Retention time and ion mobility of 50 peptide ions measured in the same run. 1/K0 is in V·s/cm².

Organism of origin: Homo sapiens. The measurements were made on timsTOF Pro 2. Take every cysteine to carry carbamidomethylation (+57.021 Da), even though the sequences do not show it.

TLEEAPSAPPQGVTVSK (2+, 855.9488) RT 53.0 min; 1/K0 = 1.111
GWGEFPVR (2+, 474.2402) RT 61.5 min; 1/K0 = 0.828
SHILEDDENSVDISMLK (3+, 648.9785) RT 68.6 min; 1/K0 = 0.930
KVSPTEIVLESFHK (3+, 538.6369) RT 63.2 min; 1/K0 = 0.891
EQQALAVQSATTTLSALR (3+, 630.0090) RT 75.1 min; 1/K0 = 0.969
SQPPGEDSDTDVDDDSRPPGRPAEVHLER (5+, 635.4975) RT 45.0 min; 1/K0 = 0.943
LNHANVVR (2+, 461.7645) RT 47.3 min; 1/K0 = 0.852
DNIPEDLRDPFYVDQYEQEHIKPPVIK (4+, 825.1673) RT 80.6 min; 1/K0 = 1.060
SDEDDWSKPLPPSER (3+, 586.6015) RT 49.5 min; 1/K0 = 0.840
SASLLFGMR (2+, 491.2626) RT 67.9 min; 1/K0 = 0.857
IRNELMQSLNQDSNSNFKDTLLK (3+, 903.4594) RT 70.3 min; 1/K0 = 1.082
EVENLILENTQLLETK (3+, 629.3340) RT 86.5 min; 1/K0 = 0.898
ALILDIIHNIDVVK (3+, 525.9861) RT 96.5 min; 1/K0 = 0.817
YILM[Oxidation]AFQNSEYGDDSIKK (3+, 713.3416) RT 65.5 min; 1/K0 = 0.976
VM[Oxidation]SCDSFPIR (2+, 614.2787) RT 51.1 min; 1/K0 = 0.933
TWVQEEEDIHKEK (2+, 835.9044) RT 38.0 min; 1/K0 = 1.107
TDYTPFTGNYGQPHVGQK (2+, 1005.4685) RT 56.3 min; 1/K0 = 1.164
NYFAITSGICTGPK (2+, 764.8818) RT 68.5 min; 1/K0 = 1.043
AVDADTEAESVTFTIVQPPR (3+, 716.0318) RT 79.7 min; 1/K0 = 0.998
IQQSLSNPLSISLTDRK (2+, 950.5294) RT 67.3 min; 1/K0 = 1.202
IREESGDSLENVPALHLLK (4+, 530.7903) RT 70.5 min; 1/K0 = 0.879
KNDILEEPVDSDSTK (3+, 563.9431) RT 45.7 min; 1/K0 = 0.822
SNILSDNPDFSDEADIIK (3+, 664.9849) RT 79.3 min; 1/K0 = 0.940
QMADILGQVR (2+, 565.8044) RT 63.1 min; 1/K0 = 0.908
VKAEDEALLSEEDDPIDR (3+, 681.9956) RT 60.9 min; 1/K0 = 0.918
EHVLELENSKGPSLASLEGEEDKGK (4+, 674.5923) RT 59.9 min; 1/K0 = 0.994
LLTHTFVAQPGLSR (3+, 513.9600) RT 56.6 min; 1/K0 = 0.857
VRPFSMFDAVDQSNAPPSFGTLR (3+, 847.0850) RT 85.4 min; 1/K0 = 0.981
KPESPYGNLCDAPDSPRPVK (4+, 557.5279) RT 46.1 min; 1/K0 = 0.900
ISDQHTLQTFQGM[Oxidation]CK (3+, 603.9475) RT 42.0 min; 1/K0 = 0.856
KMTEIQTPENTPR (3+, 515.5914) RT 37.4 min; 1/K0 = 0.840
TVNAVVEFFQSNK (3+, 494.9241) RT 78.2 min; 1/K0 = 0.829
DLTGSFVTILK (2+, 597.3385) RT 86.7 min; 1/K0 = 0.945
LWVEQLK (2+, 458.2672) RT 60.5 min; 1/K0 = 0.837
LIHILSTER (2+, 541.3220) RT 48.0 min; 1/K0 = 0.926
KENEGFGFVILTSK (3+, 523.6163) RT 71.0 min; 1/K0 = 0.860
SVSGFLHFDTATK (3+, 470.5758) RT 62.4 min; 1/K0 = 0.814
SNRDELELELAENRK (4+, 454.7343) RT 46.5 min; 1/K0 = 0.794
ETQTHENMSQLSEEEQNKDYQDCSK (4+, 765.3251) RT 38.8 min; 1/K0 = 0.952
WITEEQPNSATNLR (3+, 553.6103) RT 56.5 min; 1/K0 = 0.865
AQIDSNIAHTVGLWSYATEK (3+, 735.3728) RT 77.8 min; 1/K0 = 1.008
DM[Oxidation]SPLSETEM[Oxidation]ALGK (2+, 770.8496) RT 66.6 min; 1/K0 = 1.075
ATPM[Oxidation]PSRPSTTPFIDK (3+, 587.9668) RT 48.1 min; 1/K0 = 0.850
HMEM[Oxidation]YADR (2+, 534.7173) RT 30.2 min; 1/K0 = 0.878
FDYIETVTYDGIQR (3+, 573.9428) RT 75.4 min; 1/K0 = 0.890
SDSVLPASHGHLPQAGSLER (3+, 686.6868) RT 51.8 min; 1/K0 = 0.950
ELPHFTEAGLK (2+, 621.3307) RT 57.2 min; 1/K0 = 0.977
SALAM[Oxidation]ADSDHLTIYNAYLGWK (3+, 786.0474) RT 81.2 min; 1/K0 = 1.048
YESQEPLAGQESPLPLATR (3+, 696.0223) RT 70.2 min; 1/K0 = 0.922
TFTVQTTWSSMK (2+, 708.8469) RT 65.9 min; 1/K0 = 1.011